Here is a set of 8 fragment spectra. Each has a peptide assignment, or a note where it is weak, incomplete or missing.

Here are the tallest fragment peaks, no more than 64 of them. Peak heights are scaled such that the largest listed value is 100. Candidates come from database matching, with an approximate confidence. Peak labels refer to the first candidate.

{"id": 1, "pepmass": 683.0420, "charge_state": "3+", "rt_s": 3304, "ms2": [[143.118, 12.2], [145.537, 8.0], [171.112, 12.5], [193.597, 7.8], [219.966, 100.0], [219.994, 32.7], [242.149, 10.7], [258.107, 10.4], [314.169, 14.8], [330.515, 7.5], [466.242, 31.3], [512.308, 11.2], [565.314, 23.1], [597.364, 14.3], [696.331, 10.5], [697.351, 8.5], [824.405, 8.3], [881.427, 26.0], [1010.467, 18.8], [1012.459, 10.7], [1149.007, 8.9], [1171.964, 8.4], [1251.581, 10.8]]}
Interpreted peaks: 466.24 y4, 881.43 y8, 565.31 y5, 1010.47 y9, 314.17 LAE internal, 597.36 b6, 171.11 b2, 143.12 a2, 824.41 y7
Leading candidate: GLLAEIVVLQEGQMVSGFR via the M+1 peak
Conf.: good, 90%
Elemental formula: C91H152N24O27S; Calculated mass: 2045.0979 Da; Backbone bonds with an ion: 7 of 18; Neutral mass: 2046.104 Da (M+1 peak)

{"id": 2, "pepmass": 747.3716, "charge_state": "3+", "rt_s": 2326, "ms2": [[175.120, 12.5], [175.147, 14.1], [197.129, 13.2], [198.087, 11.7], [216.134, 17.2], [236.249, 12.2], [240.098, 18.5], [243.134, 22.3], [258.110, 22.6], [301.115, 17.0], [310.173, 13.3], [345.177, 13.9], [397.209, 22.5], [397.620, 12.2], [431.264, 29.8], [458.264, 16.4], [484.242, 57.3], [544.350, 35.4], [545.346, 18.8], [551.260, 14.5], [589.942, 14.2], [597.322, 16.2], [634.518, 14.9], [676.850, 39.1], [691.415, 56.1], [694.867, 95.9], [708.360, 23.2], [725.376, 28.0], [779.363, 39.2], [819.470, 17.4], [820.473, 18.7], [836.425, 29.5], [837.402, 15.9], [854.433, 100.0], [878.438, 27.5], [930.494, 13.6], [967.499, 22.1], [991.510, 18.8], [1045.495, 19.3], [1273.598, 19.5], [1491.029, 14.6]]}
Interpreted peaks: 854.43 y7, 484.24 y4, 836.43 y7-H2O, 725.38 y6, 708.36 y6-NH3, 258.11 EQ internal, 397.21 y3, 243.13 EL internal, 967.50 y8, 1273.60 b11, 1045.50 b9, 240.10 EQ-H2O internal, 216.13 b2, 458.26 b4, 597.32 y5, 837.40 y7-NH3, 345.18 b3, 930.49 b8, 310.17 y2
Leading candidate: SKELTT[Formyl]EIDNNIEQISSYK
Conf.: tentative, 45%
Other possibilities: SKELT[Formyl]TEIDNNIEQISSYK (tentative, 45%); something unlisted (speculative, 10%)
These differ only in where the modification sits.
Neutral mass: 2239.093 Da

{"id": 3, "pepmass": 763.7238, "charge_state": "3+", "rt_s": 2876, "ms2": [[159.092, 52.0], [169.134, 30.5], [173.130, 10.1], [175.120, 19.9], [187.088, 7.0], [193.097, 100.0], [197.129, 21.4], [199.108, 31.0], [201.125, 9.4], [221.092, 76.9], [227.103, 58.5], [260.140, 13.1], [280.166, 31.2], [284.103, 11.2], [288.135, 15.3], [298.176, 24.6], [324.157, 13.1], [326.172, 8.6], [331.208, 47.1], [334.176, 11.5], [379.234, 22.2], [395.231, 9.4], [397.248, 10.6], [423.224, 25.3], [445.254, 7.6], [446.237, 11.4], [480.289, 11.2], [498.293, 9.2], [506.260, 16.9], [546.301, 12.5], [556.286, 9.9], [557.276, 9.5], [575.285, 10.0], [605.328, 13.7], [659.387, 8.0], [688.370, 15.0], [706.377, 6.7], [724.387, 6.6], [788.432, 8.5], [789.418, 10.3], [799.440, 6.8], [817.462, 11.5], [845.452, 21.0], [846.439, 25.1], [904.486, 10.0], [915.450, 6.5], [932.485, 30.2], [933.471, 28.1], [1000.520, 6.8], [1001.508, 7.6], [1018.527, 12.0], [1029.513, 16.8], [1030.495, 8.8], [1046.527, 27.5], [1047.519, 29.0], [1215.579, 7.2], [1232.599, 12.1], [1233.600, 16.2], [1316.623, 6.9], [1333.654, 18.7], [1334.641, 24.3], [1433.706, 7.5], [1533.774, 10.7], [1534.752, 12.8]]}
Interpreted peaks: 193.10 a2, 221.09 b2, 227.10 PE internal, 159.09 W immonium, 331.21 y3, 280.17 PVT-H2O internal, 199.11 PE-CO internal, 169.13 PV-CO internal, 932.49 y9, 1046.53 y10, 423.22 y8++, 298.18 PVT internal, 197.13 PV internal, 845.45 y8, 175.12 y1, 1333.65 y12, 1029.51 y10-NH3, 1233.60 y11 13C, 288.14 TW internal, 260.14 TW-CO internal, 324.16 PEP internal, 546.30 y5, 1232.60 y11, 334.18 b3, 1533.77 y14, 397.25 PVTV internal, 173.13 VT-CO internal, 201.13 VT internal, 498.29 PVTVT internal, 326.17 EPV internal, 788.43 y7, 659.39 y6, 445.25 y4, 1215.58 y11-NH3, 1316.62 y12-NH3, 915.45 y9-NH3
Leading candidate: GYLPEPVTVTWNSGT[Formyl]LTNGVR
Conf.: good, 85%
Other possibilities: something unlisted (speculative, 15%)
Elemental formula: C102H157N27O33; Calculated mass: 2288.1437 Da; Backbone bonds with an ion: 14 of 20; Neutral mass: 2288.150 Da

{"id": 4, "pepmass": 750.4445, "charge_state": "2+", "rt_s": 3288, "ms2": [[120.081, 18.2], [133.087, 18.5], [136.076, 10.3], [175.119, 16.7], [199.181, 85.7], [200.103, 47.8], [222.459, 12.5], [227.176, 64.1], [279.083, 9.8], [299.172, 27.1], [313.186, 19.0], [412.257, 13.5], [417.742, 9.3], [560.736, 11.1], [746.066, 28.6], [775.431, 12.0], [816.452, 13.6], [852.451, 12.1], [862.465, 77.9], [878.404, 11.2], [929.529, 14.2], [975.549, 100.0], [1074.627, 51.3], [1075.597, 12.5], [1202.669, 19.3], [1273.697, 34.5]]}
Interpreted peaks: 975.55 y9, 199.18 a2, 862.47 y8, 227.18 b2, 200.10 AQ internal, 299.17 AQV internal, 1202.67 y11, 313.19 IAQ internal, 175.12 y1, 412.26 IAQV internal, 775.43 y7
Leading candidate: LIAQVISS[Formyl]LTASLR
Conf.: speculative, 30%
Other possibilities: LIAQVISSLTAS[Formyl]LR (speculative, 30%); LIAQVISSLT[Formyl]ASLR (speculative, 30%); something unlisted (speculative, 10%)
These differ only in where the modification sits.
Neutral mass: 1498.874 Da

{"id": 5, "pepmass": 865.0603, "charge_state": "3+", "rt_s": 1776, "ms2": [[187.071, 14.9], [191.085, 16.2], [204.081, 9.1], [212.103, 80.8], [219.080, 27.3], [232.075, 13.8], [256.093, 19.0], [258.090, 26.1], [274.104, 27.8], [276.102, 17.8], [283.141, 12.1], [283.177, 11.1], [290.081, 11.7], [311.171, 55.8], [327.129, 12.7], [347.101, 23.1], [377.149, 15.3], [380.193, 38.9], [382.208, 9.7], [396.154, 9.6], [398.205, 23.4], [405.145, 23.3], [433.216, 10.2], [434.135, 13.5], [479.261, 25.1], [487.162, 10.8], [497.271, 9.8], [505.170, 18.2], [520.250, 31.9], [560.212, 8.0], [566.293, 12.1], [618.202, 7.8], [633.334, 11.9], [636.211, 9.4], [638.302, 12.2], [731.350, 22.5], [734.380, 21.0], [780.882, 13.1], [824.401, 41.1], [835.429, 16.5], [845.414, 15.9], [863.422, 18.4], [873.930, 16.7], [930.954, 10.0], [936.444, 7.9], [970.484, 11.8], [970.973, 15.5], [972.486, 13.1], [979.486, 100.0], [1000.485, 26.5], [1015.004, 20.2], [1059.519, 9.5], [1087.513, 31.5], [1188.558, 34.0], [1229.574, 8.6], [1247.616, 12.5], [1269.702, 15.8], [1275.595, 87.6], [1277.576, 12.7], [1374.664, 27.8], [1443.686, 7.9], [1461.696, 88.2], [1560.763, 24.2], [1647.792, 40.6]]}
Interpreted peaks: 979.49 y20++, 1461.70 y15, 1275.60 y13, 212.10 PN internal, 311.17 PNV internal, 824.40 y17++, 1647.79 y17, 1188.56 y12, 520.25 y6, 1087.51 y11, 274.10 SGE internal, 1374.66 y14, 219.08 b2, 1000.49 y10, 258.09 b3-H2O, 1560.76 y16, 398.21 PNVS internal, 405.15 b4, 347.10 GEC[Carbamidomethyl] internal, 731.35 y15++, 734.38 y8, 1015.00 y21++, 256.09 SGE-H2O internal, 863.42 y9, 276.10 b3, 873.93 y18++, 191.09 a2, 845.41 y9-H2O, 970.97 y20-NH3++, 377.15 a4, 187.07 GE internal, 232.08 C[Carbamidomethyl]A internal, 434.14 SGEC[Carbamidomethyl] internal, 780.88 y16++, 638.30 y13++, 283.14 APN internal, 633.33 y7, 970.48 y20-H2O++, 290.08 EC[Carbamidomethyl] internal, 433.22 y5, 930.95 y19++, 497.27 PNVSV internal, 382.21 APNV internal, 636.21 b6, 204.08 C[Carbamidomethyl]A-CO internal, 1443.69 y15-H2O, 618.20 b6-H2O
Leading candidate: MSGEC[Carbamidomethyl]APNVSVSVSTSHT[Formyl]TISGGGSR
Conf.: tentative, 40%
Other possibilities: MSGEC[Carbamidomethyl]APNVSVSVSTS[Formyl]HTTISGGGSR (speculative, 25%); MSGEC[Carbamidomethyl]APNVSVSVST[Formyl]SHTTISGGGSR (speculative, 20%); something unlisted (speculative, 15%)
These differ only in where the modification sits.
Neutral mass: 2592.159 Da

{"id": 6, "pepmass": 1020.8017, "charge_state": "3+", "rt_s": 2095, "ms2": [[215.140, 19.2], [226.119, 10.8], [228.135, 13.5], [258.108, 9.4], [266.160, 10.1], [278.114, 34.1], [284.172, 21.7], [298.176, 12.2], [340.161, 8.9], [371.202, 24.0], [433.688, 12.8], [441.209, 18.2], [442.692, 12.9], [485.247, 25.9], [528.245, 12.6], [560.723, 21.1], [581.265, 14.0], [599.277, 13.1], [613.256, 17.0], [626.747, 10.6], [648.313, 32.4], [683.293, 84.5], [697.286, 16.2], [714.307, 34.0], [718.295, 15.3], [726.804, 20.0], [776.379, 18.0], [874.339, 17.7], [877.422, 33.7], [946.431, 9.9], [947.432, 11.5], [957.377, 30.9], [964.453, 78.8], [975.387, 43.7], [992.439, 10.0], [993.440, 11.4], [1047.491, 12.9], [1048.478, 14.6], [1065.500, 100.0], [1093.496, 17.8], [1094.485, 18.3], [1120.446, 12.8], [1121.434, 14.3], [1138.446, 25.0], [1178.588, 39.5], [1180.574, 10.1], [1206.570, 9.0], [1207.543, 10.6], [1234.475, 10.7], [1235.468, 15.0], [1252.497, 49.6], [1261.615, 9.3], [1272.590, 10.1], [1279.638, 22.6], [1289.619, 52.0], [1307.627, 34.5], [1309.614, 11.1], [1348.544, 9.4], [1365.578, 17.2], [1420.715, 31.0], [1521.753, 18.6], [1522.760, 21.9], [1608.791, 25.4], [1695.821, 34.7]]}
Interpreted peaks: 1065.50 y9, 964.45 y8, 1289.62 y11-H2O, 1252.50 b11, 975.39 b9, 1178.59 y10, 1695.82 y15, 1307.63 y11, 278.11 YN internal, 714.31 b7, 877.42 y7, 648.31 y5, 1420.72 y12, 957.38 b9-H2O, 485.25 y4, 1608.79 y14, 1138.45 b10, 371.20 y3, 1522.76 y13 13C, 284.17 y2, 215.14 TL internal, 1521.75 y13, 441.21 b4, 776.38 y6, 874.34 b8, 1365.58 b12, 697.29 b7-NH3, 1235.47 b11-NH3, 1048.48 y9-NH3, 1121.43 b10-NH3, 581.27 b6-H2O, 228.14 NL internal, 599.28 b6, 1047.49 y9-H2O, 1120.45 b10-H2O, 528.25 b5, 947.43 y8-NH3, 1234.48 b11-H2O, 266.16 y2-H2O, 946.43 y8-H2O, 1348.54 b12-NH3
Leading candidate: PTQNSADC[Carbamidomethyl]TYNLSSTLT[Formyl]LTSTQYNSHK
Conf.: tentative, 50%
Other possibilities: TPQNSADC[Carbamidomethyl]TYNLSSTLT[Formyl]LTSTQYNSHK (speculative, 20%); something unlisted (speculative, 30%)
The order of two neighbouring residues is in doubt.
Neutral mass: 3059.383 Da

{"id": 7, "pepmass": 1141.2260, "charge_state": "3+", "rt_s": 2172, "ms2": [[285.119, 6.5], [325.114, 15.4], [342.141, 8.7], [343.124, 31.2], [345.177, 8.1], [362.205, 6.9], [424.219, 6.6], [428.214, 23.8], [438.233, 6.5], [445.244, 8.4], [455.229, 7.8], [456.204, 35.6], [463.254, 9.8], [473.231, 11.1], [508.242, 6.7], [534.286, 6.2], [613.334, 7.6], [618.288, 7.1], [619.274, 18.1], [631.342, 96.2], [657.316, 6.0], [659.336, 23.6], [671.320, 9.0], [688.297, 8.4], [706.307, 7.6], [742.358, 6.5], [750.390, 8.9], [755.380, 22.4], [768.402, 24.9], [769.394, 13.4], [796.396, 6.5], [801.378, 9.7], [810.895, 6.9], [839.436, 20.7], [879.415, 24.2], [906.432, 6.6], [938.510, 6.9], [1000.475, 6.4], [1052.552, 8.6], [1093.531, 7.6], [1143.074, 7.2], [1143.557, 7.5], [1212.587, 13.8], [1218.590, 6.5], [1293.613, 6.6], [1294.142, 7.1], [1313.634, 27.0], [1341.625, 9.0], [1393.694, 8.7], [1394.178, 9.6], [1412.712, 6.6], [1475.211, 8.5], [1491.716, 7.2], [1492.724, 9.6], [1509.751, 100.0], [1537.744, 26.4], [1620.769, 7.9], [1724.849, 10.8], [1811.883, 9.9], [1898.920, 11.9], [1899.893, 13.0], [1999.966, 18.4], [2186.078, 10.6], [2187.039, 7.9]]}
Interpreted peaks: 1509.75 y14, 631.34 y6, 456.20 b5-NH3, 343.12 b4-NH3, 1313.63 y12, 768.40 y7, 755.38 y14++, 839.44 y8, 1999.97 y19, 619.27 b6-NH3, 1212.59 y11, 1898.92 y18, 473.23 b5, 1724.85 y16, 2186.08 y21, 1811.88 y17, 463.25 y4, 1492.72 y14-NH3, 671.32 PVTC[Carbamidomethyl]NV internal, 750.39 y7-H2O, 1393.69 y27++, 342.14 b4-H2O, 1052.55 y10, 1475.21 y28++, 445.24 y4-H2O, 345.18 y3-NH3, 1620.77 y15-NH3, 455.23 b5-H2O, 613.33 y6-H2O, 1093.53 y21++, 706.31 b7-NH3, 1143.07 y22++, 1491.72 y14-H2O, 618.29 b6-H2O, 362.21 y3, 810.90 y15-NH3++, 938.51 y9, 1412.71 y13, 906.43 y17++, 1293.61 y25++, 285.12 b3-H2O, 1218.59 b12-H2O, 1000.48 y19++, 534.29 y5, 657.32 y12++
Leading candidate: QSSGLYSLSS[Formyl]VVSVTSSSQPVTC[Carbamidomethyl]NVAHPATNTK
Conf.: tentative, 45%
Other possibilities: QSSGLYSLS[Formyl]SVVSVTSSSQPVTC[Carbamidomethyl]NVAHPATNTK (tentative, 45%); something unlisted (speculative, 10%)
These differ only in where the modification sits.
Neutral mass: 3420.656 Da

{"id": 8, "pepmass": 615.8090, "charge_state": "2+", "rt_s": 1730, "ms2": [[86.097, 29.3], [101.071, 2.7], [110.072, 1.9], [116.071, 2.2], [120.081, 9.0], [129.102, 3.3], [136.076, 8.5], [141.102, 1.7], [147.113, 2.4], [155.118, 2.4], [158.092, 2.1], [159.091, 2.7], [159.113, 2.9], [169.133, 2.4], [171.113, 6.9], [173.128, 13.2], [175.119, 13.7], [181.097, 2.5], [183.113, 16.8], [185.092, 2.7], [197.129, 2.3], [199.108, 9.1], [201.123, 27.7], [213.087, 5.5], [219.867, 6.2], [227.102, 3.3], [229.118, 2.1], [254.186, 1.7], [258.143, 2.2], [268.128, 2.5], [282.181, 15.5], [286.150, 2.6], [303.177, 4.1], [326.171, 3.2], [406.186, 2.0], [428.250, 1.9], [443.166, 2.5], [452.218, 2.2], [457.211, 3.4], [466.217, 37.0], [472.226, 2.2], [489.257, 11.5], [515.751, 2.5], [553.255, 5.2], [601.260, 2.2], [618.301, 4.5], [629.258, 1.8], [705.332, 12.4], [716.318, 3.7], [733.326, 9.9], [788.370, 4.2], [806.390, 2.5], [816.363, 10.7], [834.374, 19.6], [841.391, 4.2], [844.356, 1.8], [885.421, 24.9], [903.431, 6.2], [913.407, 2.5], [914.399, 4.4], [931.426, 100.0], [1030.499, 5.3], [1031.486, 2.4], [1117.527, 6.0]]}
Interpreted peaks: 931.43 y7, 466.22 y7++, 86.10 L/I immonium, 201.12 b2, 834.37 y6, 183.11 b2-H2O, 282.18 b3-H2O, 175.12 y1, 173.13 a2, 705.33 y5, 489.26 y3, 816.36 y6-H2O, 199.11 PT[Formyl]-CO internal, 1117.53 y9, 1030.50 y8, 618.30 y4, 914.40 y7-NH3, 303.18 y2, 457.21 y7-H2O++, 227.10 PT[Formyl] internal, 326.17 VPT[Formyl] internal, 101.07 Q immonium, 159.09 W immonium, 286.15 y2-NH3, 515.75 y8++, 913.41 y7-H2O, 169.13 VP-CO internal, 197.13 VP internal, 472.23 y3-NH3, 158.09 y1-NH3, 629.26 PT[Formyl]SEW internal
Leading candidate: LSVPT[Formyl]SEWQR
Conf.: tentative, 50%
Other possibilities: LSVPTS[Formyl]EWQR (tentative, 40%)
These differ only in where the modification sits.
Neutral mass: 1229.603 Da

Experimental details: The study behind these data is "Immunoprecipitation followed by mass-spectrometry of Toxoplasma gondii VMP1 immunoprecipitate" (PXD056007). Species sampled: Toxoplasma gondii RH. The sample: strain: RH TIR1; material: tachyzoites grown in human foreskin fibroblasts; genotype: VMP1 auxin-inducible degron, HA-tagged; treatment: no auxin (IAA); time: 48 h post-infection; extract: anti-HA immunoprecipitate. Proteolysis: trypsin. Instrument = Q Exactive HF; fragmentation = HCD.